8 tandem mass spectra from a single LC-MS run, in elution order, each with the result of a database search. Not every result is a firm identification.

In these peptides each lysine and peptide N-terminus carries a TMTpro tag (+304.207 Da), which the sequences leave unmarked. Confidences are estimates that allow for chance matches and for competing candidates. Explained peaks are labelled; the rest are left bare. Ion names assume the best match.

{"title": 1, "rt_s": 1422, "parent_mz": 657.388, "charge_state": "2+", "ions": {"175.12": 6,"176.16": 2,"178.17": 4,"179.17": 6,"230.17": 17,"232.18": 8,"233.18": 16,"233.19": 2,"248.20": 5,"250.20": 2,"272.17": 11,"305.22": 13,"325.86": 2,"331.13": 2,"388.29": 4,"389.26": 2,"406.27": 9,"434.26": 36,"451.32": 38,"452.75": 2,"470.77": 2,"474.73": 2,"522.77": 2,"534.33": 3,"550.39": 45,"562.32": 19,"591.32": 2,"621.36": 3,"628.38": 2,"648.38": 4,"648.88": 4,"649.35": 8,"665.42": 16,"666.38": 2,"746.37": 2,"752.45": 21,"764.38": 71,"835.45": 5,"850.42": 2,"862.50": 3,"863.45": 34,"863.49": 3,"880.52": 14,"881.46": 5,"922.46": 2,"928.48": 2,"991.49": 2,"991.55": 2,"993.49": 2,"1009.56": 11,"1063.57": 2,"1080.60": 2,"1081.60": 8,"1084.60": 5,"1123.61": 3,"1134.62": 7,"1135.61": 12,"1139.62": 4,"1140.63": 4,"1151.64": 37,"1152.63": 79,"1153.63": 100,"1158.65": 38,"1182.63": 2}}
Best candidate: none found

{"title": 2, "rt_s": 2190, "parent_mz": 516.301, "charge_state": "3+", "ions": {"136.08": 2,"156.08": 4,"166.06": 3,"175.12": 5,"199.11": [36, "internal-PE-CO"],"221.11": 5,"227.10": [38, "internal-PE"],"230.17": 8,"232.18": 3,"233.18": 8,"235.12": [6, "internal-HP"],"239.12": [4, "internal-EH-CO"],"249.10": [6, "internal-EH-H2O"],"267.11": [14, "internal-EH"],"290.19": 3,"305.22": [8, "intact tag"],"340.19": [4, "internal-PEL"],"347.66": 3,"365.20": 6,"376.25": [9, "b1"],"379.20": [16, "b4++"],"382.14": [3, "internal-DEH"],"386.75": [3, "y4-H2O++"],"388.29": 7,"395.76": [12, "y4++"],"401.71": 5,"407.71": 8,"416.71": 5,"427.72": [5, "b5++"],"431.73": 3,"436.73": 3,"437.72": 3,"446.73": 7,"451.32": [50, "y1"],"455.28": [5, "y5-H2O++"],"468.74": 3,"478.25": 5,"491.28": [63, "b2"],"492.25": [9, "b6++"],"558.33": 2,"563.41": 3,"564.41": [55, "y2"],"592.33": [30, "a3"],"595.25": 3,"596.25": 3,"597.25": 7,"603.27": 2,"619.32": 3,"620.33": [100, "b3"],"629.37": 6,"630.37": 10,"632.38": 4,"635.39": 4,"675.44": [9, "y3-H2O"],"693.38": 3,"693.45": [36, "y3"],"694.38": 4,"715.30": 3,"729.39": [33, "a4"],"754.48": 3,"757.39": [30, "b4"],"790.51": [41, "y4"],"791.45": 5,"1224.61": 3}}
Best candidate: ADEHPELK
Assignment confidence: 98%
Cleavages seen: 7 of 7
Protein: A-kinase anchor protein SPHKAP (Sphkap, Q6NSW3)

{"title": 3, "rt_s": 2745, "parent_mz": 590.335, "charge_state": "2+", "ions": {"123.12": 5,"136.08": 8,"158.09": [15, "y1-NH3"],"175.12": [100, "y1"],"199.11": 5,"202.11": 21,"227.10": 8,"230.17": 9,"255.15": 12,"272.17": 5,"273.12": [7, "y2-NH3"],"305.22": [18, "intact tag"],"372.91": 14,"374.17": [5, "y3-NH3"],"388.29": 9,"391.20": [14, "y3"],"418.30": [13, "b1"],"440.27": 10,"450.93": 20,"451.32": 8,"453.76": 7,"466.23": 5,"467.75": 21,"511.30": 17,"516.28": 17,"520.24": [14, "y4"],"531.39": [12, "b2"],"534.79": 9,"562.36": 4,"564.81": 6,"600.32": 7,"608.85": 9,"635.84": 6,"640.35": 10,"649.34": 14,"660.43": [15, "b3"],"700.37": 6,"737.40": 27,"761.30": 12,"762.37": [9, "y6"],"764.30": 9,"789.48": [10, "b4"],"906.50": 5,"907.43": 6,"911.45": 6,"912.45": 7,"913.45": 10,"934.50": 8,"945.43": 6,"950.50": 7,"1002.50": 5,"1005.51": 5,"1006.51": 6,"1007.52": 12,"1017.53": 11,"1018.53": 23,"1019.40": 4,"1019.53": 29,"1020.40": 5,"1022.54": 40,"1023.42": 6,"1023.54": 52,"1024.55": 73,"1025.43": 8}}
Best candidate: LIEETDR
Assignment confidence: 75%

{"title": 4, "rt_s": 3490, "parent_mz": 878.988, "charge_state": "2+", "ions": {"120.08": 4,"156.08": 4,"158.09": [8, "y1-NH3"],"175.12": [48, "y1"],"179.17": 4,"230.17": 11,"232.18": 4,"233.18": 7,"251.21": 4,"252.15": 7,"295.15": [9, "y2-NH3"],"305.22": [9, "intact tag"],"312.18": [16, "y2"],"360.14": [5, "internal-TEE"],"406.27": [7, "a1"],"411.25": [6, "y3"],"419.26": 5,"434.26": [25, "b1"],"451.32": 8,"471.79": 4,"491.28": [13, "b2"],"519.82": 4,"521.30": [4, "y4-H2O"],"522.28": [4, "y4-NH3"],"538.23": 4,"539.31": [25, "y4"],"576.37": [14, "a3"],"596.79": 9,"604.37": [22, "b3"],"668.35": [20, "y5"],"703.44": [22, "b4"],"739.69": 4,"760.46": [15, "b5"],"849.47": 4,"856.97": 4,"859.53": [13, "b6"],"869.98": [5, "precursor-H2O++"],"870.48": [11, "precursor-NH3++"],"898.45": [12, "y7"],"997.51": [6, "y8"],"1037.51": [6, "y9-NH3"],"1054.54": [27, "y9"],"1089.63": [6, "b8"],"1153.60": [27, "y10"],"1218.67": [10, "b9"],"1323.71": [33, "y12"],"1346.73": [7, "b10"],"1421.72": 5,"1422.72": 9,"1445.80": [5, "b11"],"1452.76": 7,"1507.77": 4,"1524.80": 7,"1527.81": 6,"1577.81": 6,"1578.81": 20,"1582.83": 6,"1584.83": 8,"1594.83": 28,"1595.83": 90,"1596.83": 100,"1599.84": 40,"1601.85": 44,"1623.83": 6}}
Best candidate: EGIVGVTEEQVHR
Assignment confidence: 99%
Cleavages seen: 11 of 12

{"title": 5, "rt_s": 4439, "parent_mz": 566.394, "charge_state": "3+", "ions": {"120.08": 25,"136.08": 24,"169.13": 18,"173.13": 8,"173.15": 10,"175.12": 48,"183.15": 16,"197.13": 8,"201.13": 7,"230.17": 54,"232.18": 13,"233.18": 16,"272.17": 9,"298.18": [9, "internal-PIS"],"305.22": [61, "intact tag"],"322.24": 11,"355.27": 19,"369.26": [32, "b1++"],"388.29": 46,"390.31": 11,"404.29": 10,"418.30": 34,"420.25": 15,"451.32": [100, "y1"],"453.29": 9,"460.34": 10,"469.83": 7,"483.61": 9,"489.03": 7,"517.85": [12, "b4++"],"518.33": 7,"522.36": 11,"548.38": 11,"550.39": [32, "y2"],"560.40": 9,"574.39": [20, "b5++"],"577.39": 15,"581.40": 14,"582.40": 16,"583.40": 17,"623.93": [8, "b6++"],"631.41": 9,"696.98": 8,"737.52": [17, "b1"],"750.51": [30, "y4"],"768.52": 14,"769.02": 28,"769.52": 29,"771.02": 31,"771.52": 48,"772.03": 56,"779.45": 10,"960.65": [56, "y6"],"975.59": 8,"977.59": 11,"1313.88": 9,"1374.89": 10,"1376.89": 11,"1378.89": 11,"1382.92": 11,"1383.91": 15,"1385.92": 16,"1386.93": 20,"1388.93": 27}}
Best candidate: KPISIVK
Assignment confidence: 65%

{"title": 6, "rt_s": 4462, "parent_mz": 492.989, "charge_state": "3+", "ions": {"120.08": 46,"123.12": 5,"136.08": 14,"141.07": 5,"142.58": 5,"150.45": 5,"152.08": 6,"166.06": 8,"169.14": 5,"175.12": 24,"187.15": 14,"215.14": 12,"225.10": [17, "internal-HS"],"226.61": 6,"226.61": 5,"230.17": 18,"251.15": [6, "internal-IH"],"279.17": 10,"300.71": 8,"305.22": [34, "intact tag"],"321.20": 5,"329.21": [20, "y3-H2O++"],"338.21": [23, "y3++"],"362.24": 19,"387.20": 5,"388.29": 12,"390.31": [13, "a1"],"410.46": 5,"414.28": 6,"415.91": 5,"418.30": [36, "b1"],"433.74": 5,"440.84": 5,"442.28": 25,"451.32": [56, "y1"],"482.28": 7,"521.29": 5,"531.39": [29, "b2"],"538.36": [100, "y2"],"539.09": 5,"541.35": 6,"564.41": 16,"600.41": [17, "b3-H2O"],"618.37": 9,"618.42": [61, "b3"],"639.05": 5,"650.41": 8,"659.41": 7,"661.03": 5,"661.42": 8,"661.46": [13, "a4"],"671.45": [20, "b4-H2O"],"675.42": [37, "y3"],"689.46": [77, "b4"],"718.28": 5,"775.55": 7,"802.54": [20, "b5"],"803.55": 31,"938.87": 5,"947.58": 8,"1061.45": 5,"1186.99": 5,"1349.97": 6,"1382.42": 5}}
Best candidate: LLSAIHSK
Assignment confidence: 95%
Cleavages seen: 7 of 7
Protein: Protein O-mannosyl-transferase TMTC1 (Tmtc1, Q3UV71)

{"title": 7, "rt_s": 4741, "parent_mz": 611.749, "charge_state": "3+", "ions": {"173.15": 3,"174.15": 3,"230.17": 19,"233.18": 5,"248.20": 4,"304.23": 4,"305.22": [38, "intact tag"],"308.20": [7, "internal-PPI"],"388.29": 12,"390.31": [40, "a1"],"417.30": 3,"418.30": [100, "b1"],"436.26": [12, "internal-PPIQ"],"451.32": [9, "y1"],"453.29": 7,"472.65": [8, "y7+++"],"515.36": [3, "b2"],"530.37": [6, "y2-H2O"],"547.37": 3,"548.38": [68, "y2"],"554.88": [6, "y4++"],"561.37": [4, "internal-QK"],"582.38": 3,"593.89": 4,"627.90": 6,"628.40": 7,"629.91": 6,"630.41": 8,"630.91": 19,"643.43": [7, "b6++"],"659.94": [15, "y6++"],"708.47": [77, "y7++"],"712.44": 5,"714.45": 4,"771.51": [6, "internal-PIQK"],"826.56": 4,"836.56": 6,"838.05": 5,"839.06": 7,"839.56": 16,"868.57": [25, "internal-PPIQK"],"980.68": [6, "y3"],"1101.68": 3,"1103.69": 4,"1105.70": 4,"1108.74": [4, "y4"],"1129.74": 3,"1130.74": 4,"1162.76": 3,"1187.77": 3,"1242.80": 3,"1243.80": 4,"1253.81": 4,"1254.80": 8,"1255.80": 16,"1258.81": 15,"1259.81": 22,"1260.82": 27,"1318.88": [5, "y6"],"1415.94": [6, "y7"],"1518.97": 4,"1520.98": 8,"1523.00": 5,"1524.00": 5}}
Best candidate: LPPIQKPK
Assignment confidence: 99%
Cleavages seen: 6 of 7

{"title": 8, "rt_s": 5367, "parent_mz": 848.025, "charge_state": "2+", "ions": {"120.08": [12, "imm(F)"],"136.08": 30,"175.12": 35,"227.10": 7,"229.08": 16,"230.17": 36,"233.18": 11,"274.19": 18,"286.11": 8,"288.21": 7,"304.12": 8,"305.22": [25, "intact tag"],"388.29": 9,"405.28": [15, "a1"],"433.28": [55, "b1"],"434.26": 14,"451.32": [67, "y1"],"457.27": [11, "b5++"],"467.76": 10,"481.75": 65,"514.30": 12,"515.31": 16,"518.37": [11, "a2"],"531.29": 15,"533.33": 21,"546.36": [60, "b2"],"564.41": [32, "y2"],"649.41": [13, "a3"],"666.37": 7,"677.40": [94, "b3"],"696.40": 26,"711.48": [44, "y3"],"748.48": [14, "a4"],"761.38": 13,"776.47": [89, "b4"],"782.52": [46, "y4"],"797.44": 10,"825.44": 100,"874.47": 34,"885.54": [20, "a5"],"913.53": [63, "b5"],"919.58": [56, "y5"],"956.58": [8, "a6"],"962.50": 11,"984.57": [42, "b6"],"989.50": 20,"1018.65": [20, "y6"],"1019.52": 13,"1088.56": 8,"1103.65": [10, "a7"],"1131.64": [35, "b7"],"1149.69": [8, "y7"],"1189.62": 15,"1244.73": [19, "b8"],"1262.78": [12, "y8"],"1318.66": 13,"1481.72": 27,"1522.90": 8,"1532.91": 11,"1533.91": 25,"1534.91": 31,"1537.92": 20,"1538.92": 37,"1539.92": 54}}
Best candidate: QLMVHAFIK
Assignment confidence: 99%
Cleavages seen: 8 of 8
Protein: Dual specificity mitogen-activated protein kinase kinase 1 (Map2k1, P31938)

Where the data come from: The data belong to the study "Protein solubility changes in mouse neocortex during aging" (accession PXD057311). Taxonomy: Mus musculus. Neocortex tissue fractions run on short gels, in-gel trypsin digestion, TMT 18-plex labelling, pooling, basic pH reverse phase fractionation, nano C18 LC-MS/MS (90 min gradient) in data-dependent HCD mode on an Orbitrap. Conditions of this sample: run type: fraction series; material: neocortex; fraction: basic pH fraction 42. Protease used: trypsin. Instrument used: Orbitrap Exploris 480. Fragmentation used: HCD.